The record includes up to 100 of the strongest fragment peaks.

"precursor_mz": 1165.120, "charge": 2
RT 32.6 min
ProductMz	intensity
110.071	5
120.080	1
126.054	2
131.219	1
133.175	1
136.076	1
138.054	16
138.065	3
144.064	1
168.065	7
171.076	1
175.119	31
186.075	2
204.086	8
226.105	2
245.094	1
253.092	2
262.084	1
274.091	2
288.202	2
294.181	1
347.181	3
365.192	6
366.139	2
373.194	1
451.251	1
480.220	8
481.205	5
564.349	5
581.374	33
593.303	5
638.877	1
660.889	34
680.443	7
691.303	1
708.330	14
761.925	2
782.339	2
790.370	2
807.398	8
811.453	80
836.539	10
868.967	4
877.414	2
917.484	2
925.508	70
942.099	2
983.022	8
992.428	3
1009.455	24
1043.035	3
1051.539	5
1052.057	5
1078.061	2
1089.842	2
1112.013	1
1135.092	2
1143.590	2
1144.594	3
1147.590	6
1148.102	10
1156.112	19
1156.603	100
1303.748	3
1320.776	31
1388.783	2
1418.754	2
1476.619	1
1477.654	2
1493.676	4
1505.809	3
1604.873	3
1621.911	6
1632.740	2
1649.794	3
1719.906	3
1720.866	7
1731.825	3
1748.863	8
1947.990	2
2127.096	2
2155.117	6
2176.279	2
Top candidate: NLHDLDVSDNQLERVPPVIR [99%]
Modified residues: none | Chemical formula: C100H165N31O33 | Monoisotopic mass: 2328.2186 Da | Intensity explained: 85% | Bond coverage: 12 of 19 | From protein: Vasorin (VASN, Q6EMK4) | Organism: Homo sapiens | Observed mass: 2328.225 Da | Residues whose order the peaks leave open: N1-L2, S8-D9, N10-E13, P16-V18
Fragment annotation: 110.071 -> immonium H, 175.119 -> y1, 253.092 -> int HD, 288.202 -> y2, 294.181 -> int VPP, 347.181 -> b3-H2O, 365.192 -> b3, 480.220 -> b4, 481.205 -> int HDLD, 564.349 -> y5-NH3, 581.374 -> y5, 593.303 -> b5, 660.889 -> y11²⁺, 680.443 -> y6, 691.303 -> b6-NH3, 708.330 -> b6, 761.925 -> y13²⁺, 790.370 -> b7-NH3, 807.398 -> b7, 811.453 -> y14²⁺, 836.539 -> y7, 868.967 -> y15²⁺, 877.414 -> b8-NH3, 925.508 -> y16²⁺, 983.022 -> y17²⁺, 992.428 -> b9-NH3, 1009.455 -> b9, 1043.035 -> y18-NH3²⁺, 1051.539 -> y18²⁺, 1078.061 -> b19²⁺, 1156.112 -> precursor-H2O²⁺, 1156.603 -> precursor-NH3²⁺, 1303.748 -> y11-NH3, 1320.776 -> y11, 1493.676 -> b13, 1505.809 -> y13-NH3, 1604.873 -> y14-NH3, 1621.911 -> y14, 1632.740 -> b14-NH3, 1649.794 -> b14, 1719.906 -> y15-NH3, 1720.866 -> a15, 1731.825 -> b15-NH3, 1748.863 -> b15, 1947.990 -> y17-NH3, 2155.117 -> b19

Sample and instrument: The sample originates from Homo sapiens. Recorded for this sample: material: urine; clinical group: healthy; extract: protein fraction (ultrafiltration retentate, digested); fraction: fraction 7-9; method: LC-MS/MS, Q Exactive. The fragmentation method was HCD.